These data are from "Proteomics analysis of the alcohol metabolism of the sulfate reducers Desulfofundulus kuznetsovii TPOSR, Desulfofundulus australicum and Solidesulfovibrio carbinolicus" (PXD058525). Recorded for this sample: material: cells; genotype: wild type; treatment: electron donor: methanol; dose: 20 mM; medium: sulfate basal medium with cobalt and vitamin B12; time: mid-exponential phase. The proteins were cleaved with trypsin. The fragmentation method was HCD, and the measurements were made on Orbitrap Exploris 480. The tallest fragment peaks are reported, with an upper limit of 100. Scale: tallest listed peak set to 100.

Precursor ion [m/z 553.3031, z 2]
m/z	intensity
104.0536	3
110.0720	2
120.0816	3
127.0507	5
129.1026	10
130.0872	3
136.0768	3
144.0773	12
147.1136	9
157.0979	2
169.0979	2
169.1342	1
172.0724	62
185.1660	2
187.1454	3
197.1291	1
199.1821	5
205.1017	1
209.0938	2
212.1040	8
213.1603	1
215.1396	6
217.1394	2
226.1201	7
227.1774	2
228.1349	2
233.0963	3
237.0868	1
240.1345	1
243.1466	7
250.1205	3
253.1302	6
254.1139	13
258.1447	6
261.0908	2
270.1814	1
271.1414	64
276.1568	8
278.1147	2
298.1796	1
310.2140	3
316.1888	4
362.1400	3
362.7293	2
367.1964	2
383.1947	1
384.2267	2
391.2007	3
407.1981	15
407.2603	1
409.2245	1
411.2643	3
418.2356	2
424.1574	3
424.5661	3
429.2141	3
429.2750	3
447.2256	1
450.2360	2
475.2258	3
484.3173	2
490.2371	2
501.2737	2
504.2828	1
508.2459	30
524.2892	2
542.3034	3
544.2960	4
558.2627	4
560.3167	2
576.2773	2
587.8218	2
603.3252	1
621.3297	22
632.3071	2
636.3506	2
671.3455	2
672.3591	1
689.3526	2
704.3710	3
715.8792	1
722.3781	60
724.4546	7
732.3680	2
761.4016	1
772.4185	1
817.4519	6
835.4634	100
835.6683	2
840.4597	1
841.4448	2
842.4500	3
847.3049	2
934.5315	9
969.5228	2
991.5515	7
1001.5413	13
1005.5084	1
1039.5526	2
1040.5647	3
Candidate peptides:
1. NGVLTITMEK: confident
Molecular formula: C47H84N12O16S
Error: +6.1 ppm
Matched intensity: 77%
Bond coverage: 9 of 9
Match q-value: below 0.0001
From protein: Hsp20/alpha crystallin family protein (C3Y92_06030, A0A4V0YQM5)
Position in protein: 164-173
What each peak is:
y1: 147.1136
y2: 276.1568
y3: 407.1981
y4: 508.2459
y5: 621.3297
y6: 722.3781
y7: 835.4634
y7^2: 418.2356
y8: 934.5315
y9: 991.5515
b2: 172.0724
b3: 271.1414
b4: 384.2267
y1-H2O: 129.1026
y1-NH3: 130.0872
y2-H2O: 258.1447
y4-H2O: 490.2371
y5-H2O: 603.3252
y6-H2O: 704.3710
y7-H2O: 817.4519
b3-H2O: 253.1302
b3-NH3: 254.1139
b4-NH3: 367.1964
a2: 144.0773
a3: 243.1466
p-H2O^2: 544.2960
internal GV: 157.0979
internal VL-CO: 185.1660
internal LT-CO: 187.1454
internal LT-H2O: 197.1291
internal TM-CO: 205.1017
internal VL: 213.1603
internal LT: 215.1396
internal TM: 233.0963
internal ME: 261.0908
internal GVL: 270.1814
internal TIT-H2O: 298.1796
internal TIT: 316.1888
internal TME: 362.1400
internal LTIT: 429.2750
internal ITME: 475.2258
imm(M): 104.0536